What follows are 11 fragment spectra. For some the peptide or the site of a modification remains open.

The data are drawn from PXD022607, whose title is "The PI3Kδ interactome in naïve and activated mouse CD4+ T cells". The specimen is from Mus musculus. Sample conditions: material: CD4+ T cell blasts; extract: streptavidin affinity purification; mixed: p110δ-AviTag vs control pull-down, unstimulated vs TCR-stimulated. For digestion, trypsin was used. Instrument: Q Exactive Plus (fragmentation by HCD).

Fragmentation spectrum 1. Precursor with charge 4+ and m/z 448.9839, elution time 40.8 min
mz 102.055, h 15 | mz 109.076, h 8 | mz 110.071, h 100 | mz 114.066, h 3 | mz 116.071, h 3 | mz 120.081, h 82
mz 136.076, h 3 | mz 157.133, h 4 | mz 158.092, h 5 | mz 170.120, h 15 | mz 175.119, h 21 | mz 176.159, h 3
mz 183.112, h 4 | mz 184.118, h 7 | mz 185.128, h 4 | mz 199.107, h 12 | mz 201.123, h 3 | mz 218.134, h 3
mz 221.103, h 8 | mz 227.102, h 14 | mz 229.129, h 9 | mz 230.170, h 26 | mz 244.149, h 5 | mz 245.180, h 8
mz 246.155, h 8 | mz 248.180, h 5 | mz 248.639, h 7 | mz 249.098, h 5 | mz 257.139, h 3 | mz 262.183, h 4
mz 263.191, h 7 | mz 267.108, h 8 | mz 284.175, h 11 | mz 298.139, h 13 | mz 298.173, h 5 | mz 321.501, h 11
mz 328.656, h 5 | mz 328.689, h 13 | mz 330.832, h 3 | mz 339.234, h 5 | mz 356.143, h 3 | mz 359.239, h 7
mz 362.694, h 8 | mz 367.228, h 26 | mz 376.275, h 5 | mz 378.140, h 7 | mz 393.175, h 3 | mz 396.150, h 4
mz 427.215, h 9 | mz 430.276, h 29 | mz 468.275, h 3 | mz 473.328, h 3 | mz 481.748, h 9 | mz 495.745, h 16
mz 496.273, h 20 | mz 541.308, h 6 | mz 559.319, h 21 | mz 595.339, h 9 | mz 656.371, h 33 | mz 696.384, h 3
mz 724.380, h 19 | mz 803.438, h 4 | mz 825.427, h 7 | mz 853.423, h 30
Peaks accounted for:
110.071,imm. H
120.081,imm. F
656.371,y6
853.423,b5
430.276,y4
230.170,cleaved tag
367.228,b1
175.119,y1
559.319,y5
496.273,b2
724.380,b4
495.745,b6 2+
102.055,imm. E
227.102,int PE
328.689,y6 2+
298.139,int PEA
199.107,int PE-CO
427.215,b5 2+
595.339,b3
229.129,y2-NH3
362.694,b4 2+
246.155,y2
267.108,int EH
378.140,int Q(+0.98)EH-H2O
184.118,b1 2+
248.639,b2 2+
359.239,y3
825.427,a5
541.308,y5-H2O
158.092,y1-NH3
249.098,int EH-H2O
298.173,b3 2+
339.234,a1
396.150,int Q(+0.98)EH
803.438,y7
157.133,int AL-CO
185.128,int AL
330.832,b6 3+
468.275,a2
696.384,a4
Hits:
#1 (+229.16)-HEVQ(+0.98)EHFPEALAR (confidence 0.99)
Elemental formula: C77[13C]4H122N21[15N]O24
Cleavages seen: 12 of 12
Neutral mass: 1791.906 Da

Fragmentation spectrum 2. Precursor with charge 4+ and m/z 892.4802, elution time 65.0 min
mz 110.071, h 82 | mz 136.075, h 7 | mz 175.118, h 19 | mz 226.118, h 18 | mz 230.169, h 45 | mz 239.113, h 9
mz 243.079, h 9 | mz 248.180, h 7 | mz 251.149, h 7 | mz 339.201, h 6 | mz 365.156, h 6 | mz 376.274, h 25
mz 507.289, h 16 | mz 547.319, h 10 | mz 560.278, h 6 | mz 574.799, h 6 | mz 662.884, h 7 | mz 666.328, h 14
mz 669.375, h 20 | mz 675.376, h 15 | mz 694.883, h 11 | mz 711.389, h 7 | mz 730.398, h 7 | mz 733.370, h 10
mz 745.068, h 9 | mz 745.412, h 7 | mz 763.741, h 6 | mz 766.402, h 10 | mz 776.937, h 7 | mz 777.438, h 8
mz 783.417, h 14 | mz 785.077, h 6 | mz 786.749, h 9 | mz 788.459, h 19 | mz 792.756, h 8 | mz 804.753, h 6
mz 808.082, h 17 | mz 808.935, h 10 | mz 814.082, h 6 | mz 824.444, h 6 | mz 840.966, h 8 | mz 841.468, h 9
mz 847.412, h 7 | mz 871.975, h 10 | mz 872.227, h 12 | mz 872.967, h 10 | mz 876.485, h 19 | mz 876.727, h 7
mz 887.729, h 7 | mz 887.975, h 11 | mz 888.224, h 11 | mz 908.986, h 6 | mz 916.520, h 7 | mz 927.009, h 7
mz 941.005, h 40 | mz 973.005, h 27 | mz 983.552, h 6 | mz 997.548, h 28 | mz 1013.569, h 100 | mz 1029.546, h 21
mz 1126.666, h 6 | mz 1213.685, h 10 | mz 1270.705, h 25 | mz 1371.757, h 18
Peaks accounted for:
1013.569,y9
110.071,imm. H
230.169,cleaved tag
973.005,b13 2+
1270.705,y12
1029.546,b14 2+
669.375,b4-CH4SO
788.459,y7
175.118,y1
226.118,int PQ
1371.757,y13
507.289,y9 2+
675.376,y6
783.417,b5-CH4SO
887.975,prec-NH3 4+
888.224,prec-NH3 4+ iso1
694.883,b8 2+
1213.685,y11
547.319,y5
808.935,b10 2+
733.370,b4
872.967,b11 2+
239.113,int HT
916.520,y8
251.149,int LH
847.412,b5
887.729,prec-H2O 4+
339.201,int LPQ
814.082,b18 3+
785.077,b17 3+
Hits:
#1 (+229.16)-M(+15.99)QLDNPSK(+229.16)VQ(+0.98)QAELHTGSLPQIQSTALR at M+1 (confidence 0.80)
#2 (+229.16)-M(+15.99)QLDNPSK(+229.16)VQQ(+0.98)AELHTGSLPQIQSTALR at M+1 (confidence 0.10)
From protein: Acetyl-CoA carboxylase 1 (Acaca, Q5SWU9)
Position in protein: 817-844
Neutral mass: 3565.892 Da (M+1 peak)

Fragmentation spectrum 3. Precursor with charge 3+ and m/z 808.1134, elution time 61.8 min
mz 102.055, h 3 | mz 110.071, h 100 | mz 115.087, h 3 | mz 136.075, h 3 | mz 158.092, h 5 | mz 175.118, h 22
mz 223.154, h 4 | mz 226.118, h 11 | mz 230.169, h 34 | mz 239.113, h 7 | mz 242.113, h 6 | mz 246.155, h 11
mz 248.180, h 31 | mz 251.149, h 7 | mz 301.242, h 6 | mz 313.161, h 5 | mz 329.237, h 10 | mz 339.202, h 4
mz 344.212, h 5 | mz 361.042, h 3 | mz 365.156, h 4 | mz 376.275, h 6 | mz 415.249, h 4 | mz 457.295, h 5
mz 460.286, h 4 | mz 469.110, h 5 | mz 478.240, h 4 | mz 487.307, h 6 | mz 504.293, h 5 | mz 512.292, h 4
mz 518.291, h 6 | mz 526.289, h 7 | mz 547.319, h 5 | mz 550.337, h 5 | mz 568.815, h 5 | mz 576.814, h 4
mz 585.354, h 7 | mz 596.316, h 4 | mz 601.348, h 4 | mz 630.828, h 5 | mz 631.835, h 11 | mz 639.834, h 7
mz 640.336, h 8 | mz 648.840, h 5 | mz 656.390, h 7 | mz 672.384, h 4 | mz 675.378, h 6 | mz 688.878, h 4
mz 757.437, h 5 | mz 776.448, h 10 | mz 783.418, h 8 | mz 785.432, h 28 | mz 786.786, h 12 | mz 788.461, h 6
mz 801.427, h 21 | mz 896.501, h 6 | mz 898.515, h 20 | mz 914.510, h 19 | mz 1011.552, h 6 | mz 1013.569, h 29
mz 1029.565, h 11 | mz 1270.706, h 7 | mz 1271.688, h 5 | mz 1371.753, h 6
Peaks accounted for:
110.071,imm. H
230.169,cleaved tag
1013.569,y9
785.432,b5
175.118,y1
898.515,b6
226.118,int PQ
329.237,b1
640.336,b10-H2O 2+ iso1
526.289,b7 2+
1270.706,y12
585.354,b3
639.834,b10-H2O 2+
656.390,b4
675.378,y6
1371.753,y13
788.461,y7
301.242,a1
158.092,y1-NH3
547.319,y5
457.295,b2
648.840,b10 2+
757.437,a5
596.316,b9-H2O 2+
576.814,b8 2+
460.286,y4
339.202,int LPQ
102.055,imm. E
Hits:
#1 (+229.16)-VQQAELH(+15.99)TGSLPQIQSTALR (confidence 0.60)
Neutral mass: 2421.318 Da

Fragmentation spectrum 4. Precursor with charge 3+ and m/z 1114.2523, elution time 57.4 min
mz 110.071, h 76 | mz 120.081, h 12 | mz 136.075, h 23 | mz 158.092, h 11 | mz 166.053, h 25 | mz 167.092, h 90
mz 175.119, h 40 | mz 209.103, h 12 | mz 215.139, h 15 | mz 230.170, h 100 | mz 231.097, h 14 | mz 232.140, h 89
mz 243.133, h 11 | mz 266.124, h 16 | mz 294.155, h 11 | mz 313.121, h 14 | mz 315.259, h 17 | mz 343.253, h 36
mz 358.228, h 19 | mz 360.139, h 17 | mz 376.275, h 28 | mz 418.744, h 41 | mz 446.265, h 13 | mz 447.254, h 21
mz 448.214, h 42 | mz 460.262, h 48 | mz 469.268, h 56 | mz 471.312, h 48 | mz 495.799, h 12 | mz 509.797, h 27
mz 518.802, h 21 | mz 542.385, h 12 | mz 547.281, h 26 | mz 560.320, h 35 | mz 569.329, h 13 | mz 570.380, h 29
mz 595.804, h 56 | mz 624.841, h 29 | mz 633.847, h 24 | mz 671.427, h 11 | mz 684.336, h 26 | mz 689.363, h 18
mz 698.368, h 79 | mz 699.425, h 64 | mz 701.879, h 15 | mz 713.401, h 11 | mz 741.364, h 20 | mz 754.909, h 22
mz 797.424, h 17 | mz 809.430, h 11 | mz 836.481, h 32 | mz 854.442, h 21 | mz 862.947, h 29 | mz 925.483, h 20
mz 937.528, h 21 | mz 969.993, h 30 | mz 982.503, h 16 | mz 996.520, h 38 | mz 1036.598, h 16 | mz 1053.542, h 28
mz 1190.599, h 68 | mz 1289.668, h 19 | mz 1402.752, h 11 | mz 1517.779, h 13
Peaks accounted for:
230.170,cleaved tag
232.140,y2
698.368,b10 2+
110.071,imm. H
1190.599,y10
699.425,b4
595.804,y10 2+
469.268,b6 2+
460.262,b6-H2O 2+
471.312,b2
448.214,y4
418.744,b5 2+
175.119,y1
996.520,y9
343.253,b1
560.320,b8-H2O 2+
836.481,b5
969.993,b15 2+
862.947,b13 2+
624.841,b9-H2O 2+
570.380,b3
509.797,b7-H2O 2+
547.281,y5
684.336,y6
633.847,b9 2+
754.909,b11 2+
518.802,b7 2+
937.528,b6
925.483,y8
1289.668,y11
689.363,b10-H2O 2+
360.139,int TEE
315.259,a1
797.424,y7
1036.598,b7
266.124,int H(+57.02)A
215.139,int IT
701.879,y12 2+
231.097,int TE
569.329,b8 2+
1517.779,y13
542.385,a3
1402.752,y12
158.092,y1-NH3
294.155,int VH(+57.02)
243.133,int EI
671.427,a4
Hits:
#1 (+229.16)-LQVEHTVTEEITDVDLVH(+57.02)AQIHVSEGR (confidence 0.40)
#2 (+229.16)-LQVEHTVTEEITDVDLVHAQIH(+57.02)VSEGR (confidence 0.30)
Neutral mass: 3339.735 Da

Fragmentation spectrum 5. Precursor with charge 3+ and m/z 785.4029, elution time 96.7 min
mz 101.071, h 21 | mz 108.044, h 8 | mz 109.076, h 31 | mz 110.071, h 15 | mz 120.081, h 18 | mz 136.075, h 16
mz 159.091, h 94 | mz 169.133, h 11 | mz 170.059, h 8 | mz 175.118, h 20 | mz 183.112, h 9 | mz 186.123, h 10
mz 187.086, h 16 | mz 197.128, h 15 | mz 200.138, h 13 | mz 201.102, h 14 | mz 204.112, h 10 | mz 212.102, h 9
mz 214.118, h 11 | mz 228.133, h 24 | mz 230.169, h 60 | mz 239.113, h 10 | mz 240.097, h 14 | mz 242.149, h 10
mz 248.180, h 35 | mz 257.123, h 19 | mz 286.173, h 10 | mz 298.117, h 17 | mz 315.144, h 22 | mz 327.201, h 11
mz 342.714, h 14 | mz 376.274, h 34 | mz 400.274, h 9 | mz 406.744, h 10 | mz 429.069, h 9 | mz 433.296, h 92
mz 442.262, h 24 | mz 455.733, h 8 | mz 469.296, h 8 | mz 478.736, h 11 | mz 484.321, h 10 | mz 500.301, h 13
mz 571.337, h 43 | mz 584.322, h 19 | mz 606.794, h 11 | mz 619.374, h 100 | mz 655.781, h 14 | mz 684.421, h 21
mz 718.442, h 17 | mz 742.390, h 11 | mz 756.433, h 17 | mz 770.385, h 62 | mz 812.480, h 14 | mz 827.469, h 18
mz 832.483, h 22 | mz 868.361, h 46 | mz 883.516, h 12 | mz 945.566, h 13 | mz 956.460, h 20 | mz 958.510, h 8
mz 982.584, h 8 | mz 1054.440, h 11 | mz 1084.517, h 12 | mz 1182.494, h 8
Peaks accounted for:
619.374,y3
159.091,imm. W
433.296,y2
770.385,b6-H3PO4
230.169,cleaved tag
868.361,b6
376.274,y1
228.133,int QV
832.483,y5
315.144,int WQ
101.071,imm. Q
956.460,b7-H3PO4
584.322,b4-H3PO4
257.123,int QQ
718.442,y4
945.566,y6
200.138,int QV-CO
1084.517,b8-H3PO4
327.201,int VLN
214.118,int NV
1054.440,b7
186.123,int NV-CO
400.274,b2
469.296,b3-H3PO4
1182.494,b8
Hits:
#1 (+229.16)-GLS(+79.97)DGEWQQVLNVWGK(+229.16) (confidence 0.98)
Elemental formula: C98[13C]8H163N24[15N]2O32P
Cleavages seen: 10 of 15
From protein: Myoglobin (MB, P68082)
Position in protein: 2-17
Neutral mass: 2353.187 Da

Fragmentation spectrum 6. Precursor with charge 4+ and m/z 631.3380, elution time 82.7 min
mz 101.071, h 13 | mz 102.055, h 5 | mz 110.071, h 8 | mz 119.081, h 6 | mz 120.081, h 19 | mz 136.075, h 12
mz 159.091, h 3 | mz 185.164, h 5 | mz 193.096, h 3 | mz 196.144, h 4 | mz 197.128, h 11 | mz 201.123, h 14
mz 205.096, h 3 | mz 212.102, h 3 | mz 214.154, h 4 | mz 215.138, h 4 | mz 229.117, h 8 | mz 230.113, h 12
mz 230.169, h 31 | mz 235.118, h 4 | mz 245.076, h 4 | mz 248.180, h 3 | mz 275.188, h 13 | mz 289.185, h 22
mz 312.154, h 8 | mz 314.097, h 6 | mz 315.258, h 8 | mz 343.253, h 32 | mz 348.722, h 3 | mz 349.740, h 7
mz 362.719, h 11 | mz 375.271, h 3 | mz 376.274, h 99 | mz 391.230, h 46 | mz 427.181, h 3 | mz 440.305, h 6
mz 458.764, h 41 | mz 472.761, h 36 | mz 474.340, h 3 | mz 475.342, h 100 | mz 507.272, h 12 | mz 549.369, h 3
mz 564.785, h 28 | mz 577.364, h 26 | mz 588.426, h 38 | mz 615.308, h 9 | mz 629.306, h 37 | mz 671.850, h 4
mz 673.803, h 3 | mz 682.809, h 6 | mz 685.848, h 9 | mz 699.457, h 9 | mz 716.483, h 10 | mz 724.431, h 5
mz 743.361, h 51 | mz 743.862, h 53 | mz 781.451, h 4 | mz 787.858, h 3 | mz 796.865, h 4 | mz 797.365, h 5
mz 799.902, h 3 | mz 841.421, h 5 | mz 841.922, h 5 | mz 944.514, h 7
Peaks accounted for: no assignments
Hits: no peptide assigned
Neutral mass: 2521.323 Da

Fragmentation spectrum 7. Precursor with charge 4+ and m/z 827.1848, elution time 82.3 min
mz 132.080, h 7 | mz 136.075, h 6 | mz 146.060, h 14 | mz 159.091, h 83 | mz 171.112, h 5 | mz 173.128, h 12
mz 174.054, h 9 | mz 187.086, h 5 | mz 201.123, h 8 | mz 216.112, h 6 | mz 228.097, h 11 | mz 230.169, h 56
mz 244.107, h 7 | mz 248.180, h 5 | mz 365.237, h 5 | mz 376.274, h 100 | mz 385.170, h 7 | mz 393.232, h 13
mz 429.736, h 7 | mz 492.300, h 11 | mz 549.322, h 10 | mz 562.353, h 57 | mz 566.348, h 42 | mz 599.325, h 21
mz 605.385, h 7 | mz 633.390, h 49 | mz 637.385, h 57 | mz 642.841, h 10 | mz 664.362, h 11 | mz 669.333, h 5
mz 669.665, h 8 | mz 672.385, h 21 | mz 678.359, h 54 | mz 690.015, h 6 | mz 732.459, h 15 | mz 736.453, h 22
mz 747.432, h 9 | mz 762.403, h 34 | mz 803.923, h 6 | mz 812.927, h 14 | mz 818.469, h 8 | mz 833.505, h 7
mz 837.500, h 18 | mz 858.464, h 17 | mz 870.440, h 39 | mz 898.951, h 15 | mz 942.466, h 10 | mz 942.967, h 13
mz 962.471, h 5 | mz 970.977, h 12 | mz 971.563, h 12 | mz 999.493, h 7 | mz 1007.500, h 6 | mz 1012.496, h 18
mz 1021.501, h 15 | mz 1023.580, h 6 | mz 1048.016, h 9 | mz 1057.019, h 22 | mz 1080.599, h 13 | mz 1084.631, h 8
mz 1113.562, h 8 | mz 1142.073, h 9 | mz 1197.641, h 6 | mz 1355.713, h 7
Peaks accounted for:
376.274,y1
159.091,imm. W
637.385,y3
230.169,cleaved tag
678.359,b10 2+
566.348,y2
870.440,b14 2+
762.403,b12 2+
736.453,y4
1057.019,b19 2+
599.325,b8 2+
1012.496,b18-H2O 2+
837.500,y5
898.951,b15 2+
1021.501,b18 2+
812.927,b13 2+
1080.599,y7
942.967,b16 2+ iso1
393.232,b1
970.977,b17 2+
173.128,int TV-CO
492.300,b2
549.322,y2-NH3
942.466,b16 2+
642.841,b9 2+
1142.073,b21 2+
1048.016,b19-H2O 2+
1113.562,b20 2+
201.123,int TV
385.170,int PATD
1355.713,b10
244.107,int GW
605.385,b3
216.112,int GW-CO
1197.641,b8
136.075,imm. Y
803.923,b13-H2O 2+
1023.580,y6
171.112,int LG
962.471,b17-NH3 2+
365.237,a1
Hits:
#1 (+229.16)-YVLTGRYDSAPATDGSGTALGWTVAW(+3.99)K(+229.16) (confidence 0.80)
#2 (+229.16)-YVLTGRYDSAPATDGSGTALGW(+3.99)TVAWK(+229.16) (confidence 0.05)
From protein: Streptavidin (P22629)
Position in protein: 78-104
Neutral mass: 3304.710 Da

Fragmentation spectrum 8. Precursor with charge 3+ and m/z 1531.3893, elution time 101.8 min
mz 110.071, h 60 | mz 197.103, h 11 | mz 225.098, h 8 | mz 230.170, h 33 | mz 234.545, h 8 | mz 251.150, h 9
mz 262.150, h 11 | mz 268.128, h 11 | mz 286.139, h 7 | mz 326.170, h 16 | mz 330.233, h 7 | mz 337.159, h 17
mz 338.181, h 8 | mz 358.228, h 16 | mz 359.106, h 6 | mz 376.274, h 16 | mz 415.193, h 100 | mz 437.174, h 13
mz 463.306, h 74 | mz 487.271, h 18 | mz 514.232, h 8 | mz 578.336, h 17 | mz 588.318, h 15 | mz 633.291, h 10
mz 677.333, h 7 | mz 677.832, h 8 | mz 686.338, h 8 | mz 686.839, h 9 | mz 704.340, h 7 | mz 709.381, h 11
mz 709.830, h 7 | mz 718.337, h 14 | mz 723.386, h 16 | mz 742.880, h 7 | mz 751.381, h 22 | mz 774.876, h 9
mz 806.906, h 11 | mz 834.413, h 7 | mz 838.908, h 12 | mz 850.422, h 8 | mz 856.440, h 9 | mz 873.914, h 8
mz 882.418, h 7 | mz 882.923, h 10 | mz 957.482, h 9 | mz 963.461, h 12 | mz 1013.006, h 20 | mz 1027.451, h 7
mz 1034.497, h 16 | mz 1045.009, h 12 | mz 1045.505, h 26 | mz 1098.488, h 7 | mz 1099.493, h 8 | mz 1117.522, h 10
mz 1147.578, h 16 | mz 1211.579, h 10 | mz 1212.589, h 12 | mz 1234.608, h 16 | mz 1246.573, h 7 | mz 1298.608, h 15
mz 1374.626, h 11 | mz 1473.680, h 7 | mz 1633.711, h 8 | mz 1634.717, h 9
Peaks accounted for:
463.306,y2
110.071,imm. H
230.170,cleaved tag
1045.505,b16 2+ iso1
751.381,b4
487.271,b2
578.336,y3
1147.578,b8-CH4SO
723.386,a4
1234.608,b9-CH4SO
358.228,b1
326.170,int PLD
1034.497,b7-CH4SO
376.274,y1
1298.608,b9
588.318,b3
718.337,b10 2+
963.461,b6-CH4SO
1045.009,b16 2+
838.908,b12 2+
1212.589,b8 iso1
268.128,int PST-H2O
709.381,y4
1374.626,y9
197.103,int SH-CO
1117.522,y7
882.923,b13 2+ iso1
1211.579,b8
774.876,b11 2+
1634.717,y11 iso1
957.482,y6
856.440,y5
251.150,int HL
1099.493,y7-H2O
1633.711,y11
338.181,int LSH
873.914,b13-NH3 2+
225.098,int SH
709.830,b10-NH3 2+
1027.451,b6
834.413,b5-CH4SO
1098.488,b7
330.233,a1
1473.680,y10
882.418,b13 2+
286.139,int PST
Hits:
#1 (+229.16)-QETYM(+15.99)EALSHLQSPLDPSTLLEEVC(+57.02)VEQC(+57.02)TFMDSK(+229.16) at M+2 (confidence 0.98)
Elemental formula: C191[13C]8H315N45[15N]2O68S4
Cleavages seen: 23 of 34
Neutral mass: 4591.146 Da (M+2 peak)

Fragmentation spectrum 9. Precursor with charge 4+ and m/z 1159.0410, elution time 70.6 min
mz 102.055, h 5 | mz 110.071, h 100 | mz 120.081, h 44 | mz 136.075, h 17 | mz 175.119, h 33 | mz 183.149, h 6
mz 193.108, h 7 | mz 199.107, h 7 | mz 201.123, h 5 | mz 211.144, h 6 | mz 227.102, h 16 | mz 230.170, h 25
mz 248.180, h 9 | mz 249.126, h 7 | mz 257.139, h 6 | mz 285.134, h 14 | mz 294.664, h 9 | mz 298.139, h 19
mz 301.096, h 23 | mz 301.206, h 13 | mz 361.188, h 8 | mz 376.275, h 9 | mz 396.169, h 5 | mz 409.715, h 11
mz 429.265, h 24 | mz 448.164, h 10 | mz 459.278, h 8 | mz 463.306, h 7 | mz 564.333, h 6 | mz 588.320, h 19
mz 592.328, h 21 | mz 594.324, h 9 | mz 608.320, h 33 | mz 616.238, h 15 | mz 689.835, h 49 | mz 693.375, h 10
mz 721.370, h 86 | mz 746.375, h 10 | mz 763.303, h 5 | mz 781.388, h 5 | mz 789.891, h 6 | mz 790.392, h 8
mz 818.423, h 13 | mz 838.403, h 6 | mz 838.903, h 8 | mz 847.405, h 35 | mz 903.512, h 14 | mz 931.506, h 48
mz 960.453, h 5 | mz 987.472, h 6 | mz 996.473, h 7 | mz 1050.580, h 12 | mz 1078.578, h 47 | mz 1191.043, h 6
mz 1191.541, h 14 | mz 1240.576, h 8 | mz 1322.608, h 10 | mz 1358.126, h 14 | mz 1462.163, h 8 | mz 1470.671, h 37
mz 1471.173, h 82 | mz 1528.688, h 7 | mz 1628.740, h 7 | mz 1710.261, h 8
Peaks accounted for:
110.071,imm. H
721.370,b4
1471.173,y24 2+ iso1
689.835,b9 2+
931.506,b6
1078.578,b7
120.081,imm. F
1470.671,y24 2+
847.405,b12 2+
608.320,b8 2+
175.119,y1
230.170,cleaved tag
429.265,b2
301.096,int HM(+31.99)
592.328,b3
588.320,y4
298.139,int PEA
136.075,imm. Y
227.102,int EP
903.512,a6
285.134,int FH
1191.541,y19 2+ iso1
301.206,b1
818.423,b5
1050.580,a7
1322.608,b20-NH3 2+
746.375,b10 2+
448.164,int FHM(+31.99)
693.375,a4
294.664,y4 2+
459.278,y3
838.903,b12-H2O 2+ iso1
1240.576,y20 2+
1462.163,y24-NH3 2+
790.392,b11 2+ iso1
199.107,int EP-CO
257.139,int FH-CO
838.403,b12-H2O 2+
183.149,int PL-CO
1191.043,y19 2+
211.144,int PL
789.891,b11 2+
564.333,a3
201.123,int LS
102.055,imm. E
960.453,b14 2+
Hits:
#1 (+229.16)-AQYEPLFHM(+31.99)LSDPEAYVFTC(+57.02)VNQTAEQQELEDEQRR (confidence 0.90)
Elemental formula: C197[13C]4H303N52[15N]O69S2
Cleavages seen: 18 of 35
Neutral mass: 4632.135 Da

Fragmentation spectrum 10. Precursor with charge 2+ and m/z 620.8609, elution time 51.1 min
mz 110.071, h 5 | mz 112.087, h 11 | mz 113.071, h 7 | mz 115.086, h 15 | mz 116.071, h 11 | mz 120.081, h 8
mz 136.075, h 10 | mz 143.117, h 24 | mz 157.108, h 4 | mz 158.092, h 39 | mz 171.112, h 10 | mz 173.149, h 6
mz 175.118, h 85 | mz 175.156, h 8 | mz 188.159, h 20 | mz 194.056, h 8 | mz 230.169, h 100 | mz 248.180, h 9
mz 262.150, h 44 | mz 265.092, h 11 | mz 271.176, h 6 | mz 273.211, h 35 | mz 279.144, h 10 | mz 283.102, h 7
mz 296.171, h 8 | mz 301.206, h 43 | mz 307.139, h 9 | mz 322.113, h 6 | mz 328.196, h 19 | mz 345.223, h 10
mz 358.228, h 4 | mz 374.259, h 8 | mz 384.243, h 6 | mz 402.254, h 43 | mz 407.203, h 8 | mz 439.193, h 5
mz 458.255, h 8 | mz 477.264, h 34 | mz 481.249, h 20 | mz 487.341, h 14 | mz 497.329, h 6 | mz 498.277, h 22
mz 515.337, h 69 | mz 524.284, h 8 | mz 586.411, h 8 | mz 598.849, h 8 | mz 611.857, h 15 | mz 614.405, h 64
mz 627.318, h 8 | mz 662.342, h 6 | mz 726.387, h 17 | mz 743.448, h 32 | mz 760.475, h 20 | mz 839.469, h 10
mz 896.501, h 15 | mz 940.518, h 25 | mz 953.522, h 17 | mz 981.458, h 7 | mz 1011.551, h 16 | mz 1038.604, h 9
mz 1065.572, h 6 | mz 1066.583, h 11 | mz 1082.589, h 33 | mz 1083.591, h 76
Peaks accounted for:
230.169,cleaved tag
175.118,y1
515.337,b3
614.405,b4
301.206,b1
402.254,b2
158.092,y1-NH3
273.211,a1
477.264,b7 2+
743.448,b5
940.518,y8
143.117,int GI-CO
498.277,y4
481.249,y4-NH3
328.196,y3-NH3
726.387,y6
953.522,b7
611.857,prec-H2O 2+
896.501,b6
487.341,a3
112.087,imm. R-NH3
265.092,int EH(+15.99)-H2O
171.112,int GI
345.223,y3
839.469,y7
627.318,y5
374.259,a2
586.411,a4
283.102,int EH(+15.99)
271.176,y2-NH3
497.329,b3-H2O
384.243,b2-H2O
110.071,imm. H
439.193,int VEH(+15.99)G
157.108,y1-H2O
Hits:
#1 (+229.16)-ATLVEH(+15.99)GIR (confidence 0.90)
Elemental formula: C51[13C]4H94N15[15N]O16
Cleavages seen: 8 of 8
From protein: Acetyl-CoA carboxylase 1 (Acaca, Q5SWU9)
Position in protein: 1316-1324
Neutral mass: 1239.707 Da

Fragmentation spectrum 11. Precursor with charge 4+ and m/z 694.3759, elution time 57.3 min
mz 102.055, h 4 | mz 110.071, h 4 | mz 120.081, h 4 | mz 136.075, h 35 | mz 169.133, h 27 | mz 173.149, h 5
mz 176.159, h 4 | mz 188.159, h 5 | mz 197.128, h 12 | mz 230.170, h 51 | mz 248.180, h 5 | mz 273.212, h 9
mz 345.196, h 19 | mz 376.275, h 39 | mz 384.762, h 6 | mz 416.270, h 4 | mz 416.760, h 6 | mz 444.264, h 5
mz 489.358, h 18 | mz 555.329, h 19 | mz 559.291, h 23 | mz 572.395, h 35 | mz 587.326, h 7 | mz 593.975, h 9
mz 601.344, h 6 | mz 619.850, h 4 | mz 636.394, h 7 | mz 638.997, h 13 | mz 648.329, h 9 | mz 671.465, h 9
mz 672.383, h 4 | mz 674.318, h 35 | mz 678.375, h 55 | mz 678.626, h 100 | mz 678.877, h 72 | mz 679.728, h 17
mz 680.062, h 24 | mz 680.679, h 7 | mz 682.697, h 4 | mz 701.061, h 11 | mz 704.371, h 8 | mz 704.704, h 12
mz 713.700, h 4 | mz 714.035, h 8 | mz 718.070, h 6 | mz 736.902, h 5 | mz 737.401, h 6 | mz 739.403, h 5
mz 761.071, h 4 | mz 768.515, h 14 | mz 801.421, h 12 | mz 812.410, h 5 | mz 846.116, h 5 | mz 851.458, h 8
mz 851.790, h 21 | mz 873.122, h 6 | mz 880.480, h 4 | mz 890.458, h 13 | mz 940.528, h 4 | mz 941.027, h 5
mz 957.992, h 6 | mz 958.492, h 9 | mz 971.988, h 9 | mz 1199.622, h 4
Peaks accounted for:
678.626,prec-CH4SO 4+ iso1
678.877,prec-CH4SO 4+ iso2
678.375,prec-CH4SO 4+
230.170,cleaved tag
376.275,y1
572.395,y3-CH4SO
674.318,b4
136.075,imm. Y
559.291,b3
345.196,b1
489.358,y2
768.515,y5-CH4SO
890.458,b13 2+
701.061,y15 3+
971.988,b14 2+
671.465,y4-CH4SO
636.394,y3
601.344,b7 2+
384.762,y5-CH4SO 2+
737.401,b10 2+ iso1
416.760,y5 2+
736.902,b10 2+
812.410,b11 2+
444.264,b2
739.403,y16 3+
672.383,b9 2+
102.055,imm. E
416.270,a2
Hits:
#1 (+229.16)-DVDDGLK(+229.16)AAEEVGYPVM(+15.99)IK(+229.16) + a sodium ion in place of a proton (+21.982 Da) (site open) (confidence 0.90)
From protein: Acetyl-CoA carboxylase 1 (Acaca, Q5SWU9)
Position in protein: 292-310
Neutral mass: 2773.474 Da